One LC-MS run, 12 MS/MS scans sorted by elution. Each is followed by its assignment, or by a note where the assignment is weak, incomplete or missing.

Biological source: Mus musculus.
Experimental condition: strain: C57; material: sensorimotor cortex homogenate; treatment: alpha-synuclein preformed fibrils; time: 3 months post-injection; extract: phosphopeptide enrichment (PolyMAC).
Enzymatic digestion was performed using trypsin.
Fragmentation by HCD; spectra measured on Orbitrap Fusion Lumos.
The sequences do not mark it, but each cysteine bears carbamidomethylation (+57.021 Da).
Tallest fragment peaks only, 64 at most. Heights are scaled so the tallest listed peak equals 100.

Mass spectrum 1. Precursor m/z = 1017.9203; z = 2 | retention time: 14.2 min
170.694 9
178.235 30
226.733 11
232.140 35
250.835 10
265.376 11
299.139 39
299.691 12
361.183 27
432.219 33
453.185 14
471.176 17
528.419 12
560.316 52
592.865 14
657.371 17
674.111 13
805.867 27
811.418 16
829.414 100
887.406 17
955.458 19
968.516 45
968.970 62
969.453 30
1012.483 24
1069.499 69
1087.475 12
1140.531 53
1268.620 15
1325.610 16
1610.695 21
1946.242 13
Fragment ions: 232.14 = y2 +GR, 361.18 = y3 +E, 432.22 = y4 +A, 560.32 = y5 +K, 829.41 = y8 +PGD, 955.46 = y10-H3PO4, 1012.48 = y11-H3PO4, 1069.50 = y12-H3PO4, 1140.53 = y13-H3PO4, 1325.61 = y16-H3PO4, 805.87 = y21-H3PO4^2+, 887.41 = y22-H3PO4^2+, 299.14 = a2
Call: YYGGGGGGGAAGGGS(ph)PGDKAEGR, probability 99%
Precursor mass error: +1.6 ppm
Share of listed intensity explained: 57%
Bonds covered: 5 of 22
From protein: Brain-enriched guanylate kinase-associated protein (Begain, Q68EF6)
Location: 449-471

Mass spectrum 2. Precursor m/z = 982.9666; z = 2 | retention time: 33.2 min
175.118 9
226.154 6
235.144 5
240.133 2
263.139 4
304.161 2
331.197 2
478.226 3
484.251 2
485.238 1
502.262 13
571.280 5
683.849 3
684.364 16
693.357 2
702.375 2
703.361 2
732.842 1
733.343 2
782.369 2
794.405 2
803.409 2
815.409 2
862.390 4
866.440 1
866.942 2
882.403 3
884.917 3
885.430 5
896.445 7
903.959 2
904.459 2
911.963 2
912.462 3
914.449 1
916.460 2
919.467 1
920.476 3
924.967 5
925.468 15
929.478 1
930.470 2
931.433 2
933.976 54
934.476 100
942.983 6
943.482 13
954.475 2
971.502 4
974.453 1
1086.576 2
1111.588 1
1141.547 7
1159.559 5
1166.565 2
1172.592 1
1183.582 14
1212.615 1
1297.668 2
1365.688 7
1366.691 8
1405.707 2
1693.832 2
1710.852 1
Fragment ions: 175.12 = y1 +R, 304.16 = y2 +E, 502.26 = y4 +PT, 263.14 = b2 +YV, 815.41 = b7, 971.50 = b8 +R, 1183.58 = b10 +PD, 484.25 = y4-H2O, 485.24 = y4-NH3, 571.28 = y5-H3PO4, 684.36 = y6-H3PO4, 896.45 = y8-H3PO4, 954.48 = b8-NH3, 1166.57 = b10-NH3, 1365.69 = b12-H3PO4, 235.14 = a2, 933.98 = parent-H3PO4^2+, 974.45 = parent-NH3^2+, 934.48 = parent-H3PO4^2+ isotope, 1366.69 = b12-H3PO4 isotope
Call: YVLSSQHRPDIS(ph)PTER, probability 99%
Precursor mass error: +1.7 ppm
Share of listed intensity explained: 66%
Bonds covered: 7 of 15
From protein: Afadin (Afdn, Q9QZQ1)
Location: 644-659

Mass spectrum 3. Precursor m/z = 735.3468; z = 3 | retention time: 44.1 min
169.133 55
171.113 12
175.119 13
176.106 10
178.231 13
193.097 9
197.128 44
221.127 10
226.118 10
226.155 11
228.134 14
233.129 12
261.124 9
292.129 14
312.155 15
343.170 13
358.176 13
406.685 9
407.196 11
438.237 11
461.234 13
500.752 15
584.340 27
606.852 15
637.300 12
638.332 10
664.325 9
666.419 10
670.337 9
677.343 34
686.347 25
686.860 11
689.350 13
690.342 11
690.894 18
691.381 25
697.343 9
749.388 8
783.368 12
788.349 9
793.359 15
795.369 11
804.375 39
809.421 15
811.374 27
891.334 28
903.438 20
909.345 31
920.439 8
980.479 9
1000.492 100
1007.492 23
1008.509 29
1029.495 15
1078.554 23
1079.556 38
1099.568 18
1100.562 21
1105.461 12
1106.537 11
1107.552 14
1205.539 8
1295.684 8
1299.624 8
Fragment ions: 461.23 = y4, 689.35 = y6 +VE, 804.38 = y7 +D, 903.44 = y8 +V, 1000.49 = y9 +P, 500.75 = y9^2+, 1099.57 = y10 +V, 1295.68 = y12 +PV, 343.17 = b3 +GRE, 909.35 = b8, 1105.46 = b10 +PV, 811.37 = b8-H3PO4, 891.33 = b8-H2O, 1007.49 = b10-H3PO4, 1106.54 = b11-H3PO4, 980.48 = b19-H3PO4^2+, 312.16 = internal PVD, 1100.56 = y10 isotope
Call: GREPSS(ph)SQPVVPVDVEDQAK, probability 40%; or GREPS(ph)SSQPVVPVDVEDQAK, probability 40%; or GREPSSS(ph)QPVVPVDVEDQAK, probability 5%
From protein: Pre-B-cell leukemia transcription factor-interacting protein 1 (Pbxip1, Q3TVI8)
Location: 160-179

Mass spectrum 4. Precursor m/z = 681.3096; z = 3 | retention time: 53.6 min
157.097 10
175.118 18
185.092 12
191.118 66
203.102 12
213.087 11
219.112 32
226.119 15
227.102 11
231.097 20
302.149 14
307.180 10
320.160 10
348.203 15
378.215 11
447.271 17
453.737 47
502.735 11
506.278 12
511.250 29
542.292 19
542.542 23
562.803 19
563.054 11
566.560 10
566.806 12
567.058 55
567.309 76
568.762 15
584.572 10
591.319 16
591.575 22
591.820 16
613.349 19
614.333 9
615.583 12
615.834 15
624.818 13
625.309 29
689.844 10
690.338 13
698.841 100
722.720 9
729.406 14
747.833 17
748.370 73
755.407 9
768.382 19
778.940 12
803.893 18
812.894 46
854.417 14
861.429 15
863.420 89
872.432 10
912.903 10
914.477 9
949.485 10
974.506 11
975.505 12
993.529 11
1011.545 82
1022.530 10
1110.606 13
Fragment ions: 175.12 = y1 +R, 613.35 = y5, 307.18 = y5^2+, 747.83 = y12^2+, 219.11 = b2 +AF, 320.16 = b3 +T, 453.74 = y8-H3PO4^2+, 511.25 = y9-H3PO4^2+, 568.76 = y10-H3PO4^2+, 625.31 = y11-H3PO4^2+, 698.84 = y12-H3PO4^2+, 748.37 = y13-H3PO4^2+, 812.89 = y14-H3PO4^2+, 863.42 = y15-H3PO4^2+, 302.15 = b3-H2O, 191.12 = a2, 203.10 = internal TE-CO, 213.09 = internal TE-H2O, 231.10 = internal TE
Call: AFTEVFLDDSHS(ph)PANRR, probability 60%; or AFTEVFLDDS(ph)HSPANRR, probability 35%
From protein: Autophagy-related protein 2 homolog B (Atg2b, Q80XK6)
Location: 723-739

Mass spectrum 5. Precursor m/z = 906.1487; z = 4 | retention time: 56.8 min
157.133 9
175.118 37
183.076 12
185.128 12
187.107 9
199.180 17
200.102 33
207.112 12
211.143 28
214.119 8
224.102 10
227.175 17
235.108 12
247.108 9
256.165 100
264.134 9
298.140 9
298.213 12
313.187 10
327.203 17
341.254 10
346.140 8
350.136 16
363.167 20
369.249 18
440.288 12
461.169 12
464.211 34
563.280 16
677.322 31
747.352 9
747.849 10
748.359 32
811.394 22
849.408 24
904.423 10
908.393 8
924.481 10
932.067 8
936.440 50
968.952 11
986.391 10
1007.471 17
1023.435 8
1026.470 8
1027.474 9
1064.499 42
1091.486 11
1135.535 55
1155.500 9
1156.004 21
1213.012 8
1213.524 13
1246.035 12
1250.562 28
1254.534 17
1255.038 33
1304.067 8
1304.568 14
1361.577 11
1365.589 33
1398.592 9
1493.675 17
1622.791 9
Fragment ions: 175.12 = y1 +R, 464.21 = y4 +SSD, 563.28 = y5 +V, 677.32 = y6 +N, 748.36 = y7 +A, 849.41 = y8 +T, 936.44 = y9 +S, 1007.47 = y10 +A, 1064.50 = y11 +G, 1135.54 = y12 +A, 1250.56 = y13 +D, 1365.59 = y14 +D, 1493.68 = y15 +K, 747.35 = y15^2+, 811.39 = y16^2+ +K, 904.42 = y18^2+ +AD, 968.95 = y19^2+ +E, 1026.47 = y20^2+ +D, 1155.50 = y22^2+ +EE, 1213.01 = y23^2+ +D, 256.17 = b3 +AAL, 369.25 = b4 +L, 440.29 = b5 +A, 1254.53 = y24-H3PO4^2+, 1304.07 = y25-H3PO4^2+, 1361.58 = y26-H3PO4^2+, 341.25 = a4, 157.13 = internal AL-CO, 185.13 = internal AL, 187.11 = internal VS, 199.18 = internal LL-CO, 200.10 = internal AQ, 207.11 = internal YA-CO, 214.12 = internal NV, 227.18 = internal LL, 235.11 = internal YA, 298.21 = internal ALL, 313.19 = internal LAQ, 350.14 = internal YAD, 363.17 = internal AQY, 747.85 = y15^2+ isotope, 1156.00 = y22^2+ isotope, 1213.52 = y23^2+ isotope, 1255.04 = y24-H3PO4^2+ isotope, 1304.57 = y25-H3PO4^2+ isotope
Call: AALLAQYADVT(ph)DEEDEADKKDDAGASTANVSSDR, probability 95%
Precursor mass error: +0.5 ppm
Share of listed intensity explained: 82%
Bonds covered: 22 of 33
From protein: Coiled-coil domain-containing protein 43 (Ccdc43, Q9CR29)
Location: 127-160

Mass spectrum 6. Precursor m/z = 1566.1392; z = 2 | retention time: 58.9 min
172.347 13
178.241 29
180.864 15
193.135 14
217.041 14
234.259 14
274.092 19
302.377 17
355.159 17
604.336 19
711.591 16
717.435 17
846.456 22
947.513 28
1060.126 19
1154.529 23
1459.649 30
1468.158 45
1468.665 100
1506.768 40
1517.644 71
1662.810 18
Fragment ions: 604.34 = y5, 717.44 = y6 +L, 846.46 = y7 +E, 947.51 = y8 +T, 1506.77 = y13
Call: MLAES(ph)DDS(ph)GDEESVSQTDKTELQSTLR, probability 25%; or MLAES(ph)DDSGDEES(ph)VSQTDKTELQSTLR, probability 15%; or MLAESDDS(ph)GDEES(ph)VSQTDKTELQSTLR, probability 10%; or something else, probability 50%

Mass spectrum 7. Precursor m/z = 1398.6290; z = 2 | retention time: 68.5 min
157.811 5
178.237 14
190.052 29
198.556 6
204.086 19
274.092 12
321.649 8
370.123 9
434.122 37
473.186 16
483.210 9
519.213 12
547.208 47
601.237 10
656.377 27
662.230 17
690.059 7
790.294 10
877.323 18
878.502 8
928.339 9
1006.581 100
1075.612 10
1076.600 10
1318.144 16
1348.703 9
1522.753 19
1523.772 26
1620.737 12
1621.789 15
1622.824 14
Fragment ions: 656.38 = y6, 1006.58 = y9 +PPR, 1620.74 = y15, 190.05 = b1 +(ac)-M(ox), 434.12 = b3 +ED, 547.21 = b4 +I, 662.23 = b5 +D, 790.29 = b6 +Q, 877.32 = b7 +S, 1075.61 = y10-H3PO4, 1348.70 = y13-H3PO4, 1522.75 = y15-H3PO4, 370.12 = b3-CH4SO, 483.21 = b4-CH4SO, 519.21 = a4, 473.19 = internal EDID
Call: (ac)-M(ox)EDIDQSSLVSSSADS(ph)PPRPPPAFK, probability 85%; or something else, probability 15%
Precursor mass error: +2.6 ppm
Share of listed intensity explained: 68%
Bonds covered: 9 of 24
From protein: Reticulon-4 (Rtn4, Q99P72)
Location: 1-25

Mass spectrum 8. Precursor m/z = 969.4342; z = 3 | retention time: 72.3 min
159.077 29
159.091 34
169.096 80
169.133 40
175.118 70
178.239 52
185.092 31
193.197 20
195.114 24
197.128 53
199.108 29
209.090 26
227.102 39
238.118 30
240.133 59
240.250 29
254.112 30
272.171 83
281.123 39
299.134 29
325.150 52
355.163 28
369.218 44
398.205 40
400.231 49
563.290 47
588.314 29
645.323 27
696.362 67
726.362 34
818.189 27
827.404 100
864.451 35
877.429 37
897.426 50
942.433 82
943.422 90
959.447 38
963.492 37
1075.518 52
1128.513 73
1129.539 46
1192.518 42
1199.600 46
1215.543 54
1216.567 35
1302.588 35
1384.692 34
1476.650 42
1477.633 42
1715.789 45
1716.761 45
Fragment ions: 175.12 = y1 +R, 272.17 = y2 +P, 400.23 = y3 +Q, 563.29 = y4 +Y, 726.36 = y5 +Y, 827.40 = y6 +T, 942.43 = y7 +D, 1128.51 = y8 +W, 1215.54 = y9 +S, 1302.59 = y10 +S, 1476.65 = y12 +SS, 1715.79 = y15 +PAA, 943.42 = y17^2+ +AV, 355.16 = y5-NH3^2+, 299.13 = b4-H2O, 398.21 = b5-H2O, 159.08 = internal AS, 169.10 = internal PA, 169.13 = internal VP-CO, 197.13 = internal VP, 199.11 = internal PT, 209.09 = internal PE-H2O, 227.10 = internal PE, 240.13 = internal PAA, 159.09 = immonium W
Call: AASSVPET(ph)PTAVPAASSSSWDTYYQPR, probability 40%; or AASS(ph)VPETPTAVPAASSSSWDTYYQPR, probability 30%; or AAS(ph)SVPETPTAVPAASSSSWDTYYQPR, probability 20%; or AASSVPETPT(ph)AVPAASSSSWDTYYQPR, probability 10%
From protein: Phosphatidylserine lipase ABHD16A (Abhd16a, Q9Z1Q2)
Location: 25-51

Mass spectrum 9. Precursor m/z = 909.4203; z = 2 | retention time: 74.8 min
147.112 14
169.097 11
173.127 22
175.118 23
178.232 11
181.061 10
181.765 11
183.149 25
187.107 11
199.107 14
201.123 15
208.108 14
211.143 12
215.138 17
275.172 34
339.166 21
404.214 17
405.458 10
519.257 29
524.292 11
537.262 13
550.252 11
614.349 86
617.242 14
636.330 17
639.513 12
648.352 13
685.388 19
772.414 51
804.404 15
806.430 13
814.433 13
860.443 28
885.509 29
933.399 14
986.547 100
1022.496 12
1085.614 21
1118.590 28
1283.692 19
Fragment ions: 147.11 = y1 +K, 275.17 = y3 +GA, 404.21 = y4 +E, 614.35 = y6 +PL, 685.39 = y7 +A, 772.41 = y8 +S, 885.51 = y9 +L, 986.55 = y10 +T, 1085.61 = y11 +V, 201.12 = b2 +SL, 173.13 = a2, 860.44 = parent-H3PO4^2+, 169.10 = internal AP, 183.15 = internal PL-CO, 199.11 = internal PT, 211.14 = internal PL, 215.14 = internal TL
Call: SLS(ph)S(ph)PTVTLSAPLEGAK, probability 80%; or SLSS(ph)PT(ph)VTLSAPLEGAK, probability 5%; or S(ph)LSS(ph)PTVTLSAPLEGAK, probability 5%
From protein: E3 ubiquitin-protein ligase NEDD4-like (Nedd4l, Q8CFI0)
Location: 475-491

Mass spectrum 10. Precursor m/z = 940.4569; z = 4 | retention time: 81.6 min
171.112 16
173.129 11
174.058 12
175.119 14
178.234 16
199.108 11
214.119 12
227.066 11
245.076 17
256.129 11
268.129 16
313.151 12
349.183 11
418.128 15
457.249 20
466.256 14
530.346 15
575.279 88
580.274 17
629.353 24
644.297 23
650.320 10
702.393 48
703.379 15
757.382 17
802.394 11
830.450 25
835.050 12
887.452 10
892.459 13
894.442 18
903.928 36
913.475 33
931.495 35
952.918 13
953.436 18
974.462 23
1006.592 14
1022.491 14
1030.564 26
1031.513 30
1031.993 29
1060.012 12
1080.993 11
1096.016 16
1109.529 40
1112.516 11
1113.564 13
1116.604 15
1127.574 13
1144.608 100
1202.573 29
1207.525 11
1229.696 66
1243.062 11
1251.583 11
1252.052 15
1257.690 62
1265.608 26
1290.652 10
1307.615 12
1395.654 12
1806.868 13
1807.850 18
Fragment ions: 175.12 = y1 +R, 349.18 = y3 +SS, 575.28 = y5 +PE, 1207.53 = y10, 952.92 = y17^2+, 1251.58 = y24^2+, 530.35 = b4, 702.39 = b6 +GD, 830.45 = b7 +Q, 931.50 = b8 +T, 466.26 = b8^2+, 1030.56 = b9 +V, 1144.61 = b10 +N, 1257.69 = b11 +L, 629.35 = b11^2+, 644.30 = y6-H3PO4, 757.38 = y7-H3PO4, 894.44 = y8-H3PO4, 1022.49 = y9-H3PO4, 1109.53 = y10-H3PO4, 1265.61 = y12-H3PO4, 1806.87 = y17-H3PO4, 903.93 = y17-H3PO4^2+, 1031.51 = y20-H3PO4^2+, 1060.01 = y21-H3PO4^2+, 1202.57 = y24-H3PO4^2+, 1243.06 = y24-NH3^2+, 913.48 = b8-H2O, 457.25 = b8-H2O^2+, 1127.57 = b10-NH3, 1229.70 = a11, 171.11 = internal LG, 199.11 = internal PT, 214.12 = internal VN, 256.13 = internal PGT, 313.15 = internal GPGT
Call: RLFLGDQTVNLPTSGPGTPDSIEGVSQHLS(ph)PESSR, probability 99%
Precursor mass error: +1.0 ppm
Share of listed intensity explained: 70%
Bonds covered: 12 of 34
From protein: Bridge-like lipid transfer protein family member 1 (Bltp1, A2AAE1)
Location: 4279-4313

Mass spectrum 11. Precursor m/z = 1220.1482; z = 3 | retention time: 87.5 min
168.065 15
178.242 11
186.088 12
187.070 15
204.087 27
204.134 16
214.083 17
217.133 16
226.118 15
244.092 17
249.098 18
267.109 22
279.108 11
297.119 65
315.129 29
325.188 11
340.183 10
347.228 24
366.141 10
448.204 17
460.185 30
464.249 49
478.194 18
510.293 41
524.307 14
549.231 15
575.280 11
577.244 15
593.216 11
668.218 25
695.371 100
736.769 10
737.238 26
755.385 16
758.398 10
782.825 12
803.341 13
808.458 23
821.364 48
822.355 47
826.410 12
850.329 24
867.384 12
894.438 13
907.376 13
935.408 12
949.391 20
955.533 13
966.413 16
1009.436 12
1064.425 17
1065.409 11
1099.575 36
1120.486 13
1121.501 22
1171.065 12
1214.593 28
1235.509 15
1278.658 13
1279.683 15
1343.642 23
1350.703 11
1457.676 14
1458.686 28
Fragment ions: 347.23 = y3 +TVK, 510.29 = y4 +Y, 695.37 = y6 +GQ, 808.46 = y7 +I, 955.53 = y8 +F, 1099.58 = y10 +GS, 1214.59 = y11 +D, 1343.64 = y12 +E, 1457.68 = y13 +N, 244.09 = internal GEG, 297.12 = internal EGQ-H2O, 315.13 = internal EGQ
Call: QQES(ph)DDS(ph)LVDYGEGGEGQFNEDGSFIGQYTVK, probability 65%; or QQES(ph)DDSLVDY(ph)GEGGEGQFNEDGSFIGQYTVK, probability 10%; or QQESDDS(ph)LVDY(ph)GEGGEGQFNEDGSFIGQYTVK, probability 10%
From protein: Neurofascin (Nfasc, Q810U3)
Location: 1184-1215

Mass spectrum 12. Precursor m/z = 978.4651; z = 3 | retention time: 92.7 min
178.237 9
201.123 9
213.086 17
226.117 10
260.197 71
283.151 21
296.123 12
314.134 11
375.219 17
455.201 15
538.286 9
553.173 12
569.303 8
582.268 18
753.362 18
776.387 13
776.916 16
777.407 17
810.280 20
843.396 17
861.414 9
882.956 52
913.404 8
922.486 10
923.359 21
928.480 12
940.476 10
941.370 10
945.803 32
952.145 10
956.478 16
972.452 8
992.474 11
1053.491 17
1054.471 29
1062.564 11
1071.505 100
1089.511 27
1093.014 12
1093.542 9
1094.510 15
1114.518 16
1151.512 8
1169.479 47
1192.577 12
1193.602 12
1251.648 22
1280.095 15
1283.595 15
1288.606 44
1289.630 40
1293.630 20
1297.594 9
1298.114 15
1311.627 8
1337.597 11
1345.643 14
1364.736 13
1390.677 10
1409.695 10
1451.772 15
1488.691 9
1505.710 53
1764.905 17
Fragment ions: 260.20 = y2 +LK, 375.22 = y3 +D, 538.29 = y4 +Y, 922.49 = y7 +RDI, 1251.65 = y10 +SEL, 1364.74 = y11 +L, 1451.77 = y12 +S, 776.92 = y13^2+ +T, 1764.91 = y15 +PD, 882.96 = y15^2+, 940.48 = y16^2+ +D, 553.17 = b5, 941.37 = b9, 1054.47 = b10 +I, 1169.48 = b11 +D, 1280.10 = b23^2+, 1337.60 = b24^2+ +D, 1311.63 = y24-H3PO4^2+, 283.15 = b3-H3PO4, 455.20 = b5-H3PO4, 810.28 = b8-H2O, 843.40 = b9-H3PO4, 923.36 = b9-H2O, 956.48 = b10-H3PO4, 1071.51 = b11-H3PO4, 1283.60 = b13-H3PO4, 1093.01 = b21-H3PO4^2+, 1288.61 = b24-H3PO4^2+, 945.80 = parent-H3PO4^3+, 972.45 = parent-H2O^3+, 201.12 = internal SL, 213.09 = internal DP, 296.12 = internal PDT-H2O, 314.13 = internal PDT
Call: RGS(ph)GDTSSLIDPDTSLSELRDIYDLK, probability 99%
Precursor mass error: +1.1 ppm
Share of listed intensity explained: 63%
Bonds covered: 12 of 25
From protein: Leucine-rich repeat flightless-interacting protein 2 (Lrrfip2, A0A668KLE1)
Location: 327-352